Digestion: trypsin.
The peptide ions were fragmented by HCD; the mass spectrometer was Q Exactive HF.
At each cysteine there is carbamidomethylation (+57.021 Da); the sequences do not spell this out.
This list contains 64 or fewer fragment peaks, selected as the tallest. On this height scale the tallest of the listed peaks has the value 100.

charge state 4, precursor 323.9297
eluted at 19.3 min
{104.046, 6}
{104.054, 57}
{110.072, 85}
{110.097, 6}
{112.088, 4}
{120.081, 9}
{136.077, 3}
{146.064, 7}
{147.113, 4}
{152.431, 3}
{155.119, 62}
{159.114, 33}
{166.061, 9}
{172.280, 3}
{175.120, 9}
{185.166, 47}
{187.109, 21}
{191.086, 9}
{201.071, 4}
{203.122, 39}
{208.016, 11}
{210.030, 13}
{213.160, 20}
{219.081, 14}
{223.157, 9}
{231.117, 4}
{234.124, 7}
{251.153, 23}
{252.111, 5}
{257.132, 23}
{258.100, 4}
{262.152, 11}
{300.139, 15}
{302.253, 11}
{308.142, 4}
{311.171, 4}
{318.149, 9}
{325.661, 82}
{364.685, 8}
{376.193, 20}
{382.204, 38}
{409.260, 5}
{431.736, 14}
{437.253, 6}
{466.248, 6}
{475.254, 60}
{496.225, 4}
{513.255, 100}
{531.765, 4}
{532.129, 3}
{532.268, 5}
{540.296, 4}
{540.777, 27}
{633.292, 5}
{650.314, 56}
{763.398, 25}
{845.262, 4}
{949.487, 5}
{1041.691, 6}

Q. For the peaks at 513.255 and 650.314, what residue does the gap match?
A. Delta = 137.059; match: histidine (H) (residue mass 137.059).

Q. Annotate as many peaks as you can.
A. 104.054 M immonium, 110.072 H immonium, 112.088 R-NH3 immonium, 159.114 internal SV-CO, 175.120 y1+, 185.166 a2+, 187.109 internal SV, 191.086 internal MS-CO, 201.071 internal MS-H2O, 203.122 internal VM-CO, 213.160 b2+, 219.081 internal MS, 223.157 internal LH-CO, 231.117 internal VM, 251.153 internal LH, 252.111 internal HN, 257.132 y4++, 262.152 y2+, 300.139 internal VMS-H2O, 318.149 internal VMS, 325.661 y5++, 376.193 y3+, 382.204 y6++, 431.736 y7++, 437.253 internal SVLH, 466.248 y8-H2O++, 475.254 y8++, 496.225 y4-NH3+, 513.255 y4+, 531.765 y9-H2O++, 532.268 y9-H2O++ iso1, 540.777 y9++, 633.292 y5-NH3+, 650.314 y5+, 763.398 y6+

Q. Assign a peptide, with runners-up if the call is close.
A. IVMSVLHHNSR (99%)

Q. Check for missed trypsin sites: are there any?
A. None.

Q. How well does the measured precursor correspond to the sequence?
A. The computed m/z is 323.9278; the error is therefore +6.0 ppm.